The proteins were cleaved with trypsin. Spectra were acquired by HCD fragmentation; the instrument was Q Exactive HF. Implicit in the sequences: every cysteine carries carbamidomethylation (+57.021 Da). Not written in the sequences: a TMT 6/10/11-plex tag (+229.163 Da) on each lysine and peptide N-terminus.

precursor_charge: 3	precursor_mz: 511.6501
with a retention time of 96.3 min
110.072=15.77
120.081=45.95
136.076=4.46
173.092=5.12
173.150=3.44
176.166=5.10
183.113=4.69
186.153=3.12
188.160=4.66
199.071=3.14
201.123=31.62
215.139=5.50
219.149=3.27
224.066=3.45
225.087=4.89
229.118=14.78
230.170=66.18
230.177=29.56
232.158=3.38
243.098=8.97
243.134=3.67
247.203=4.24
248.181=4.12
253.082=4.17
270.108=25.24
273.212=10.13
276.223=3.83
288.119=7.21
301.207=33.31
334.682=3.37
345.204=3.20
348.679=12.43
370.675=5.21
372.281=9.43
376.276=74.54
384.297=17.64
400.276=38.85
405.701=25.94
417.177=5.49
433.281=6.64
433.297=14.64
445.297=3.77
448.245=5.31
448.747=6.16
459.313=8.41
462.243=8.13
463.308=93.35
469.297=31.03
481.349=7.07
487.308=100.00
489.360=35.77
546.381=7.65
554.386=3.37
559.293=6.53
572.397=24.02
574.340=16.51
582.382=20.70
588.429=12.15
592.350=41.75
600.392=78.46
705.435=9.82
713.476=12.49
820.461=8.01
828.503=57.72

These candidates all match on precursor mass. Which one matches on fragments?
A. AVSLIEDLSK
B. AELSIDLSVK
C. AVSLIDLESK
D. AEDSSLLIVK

Selected: C, AVSLIDLESK. Ion matches (b and y): 9 for A, 2 for B, 12 for C and 3 for D.

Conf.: 99%
Assignments: internal-SL-H2O at 183.113 | internal-SL at 201.123 | internal-LE-CO at 215.139 | internal-ID at 229.118 | tag ion at 230.170 | y2^2 at 232.158 | internal-LE at 243.134 | a1 at 273.212 | b1 at 301.207 | a2 at 372.281 | y1 at 376.276 | b2 at 400.276 | y2-H2O at 445.297 | a3 at 459.313 | y2 at 463.308 | b3-H2O at 469.297 | b3 at 487.308 | a4 at 572.397 | y3-H2O at 574.340 | b4-H2O at 582.382 | y3 at 592.350 | b4 at 600.392 | y4 at 705.435 | b5 at 713.476 | y5 at 820.461 | b6 at 828.503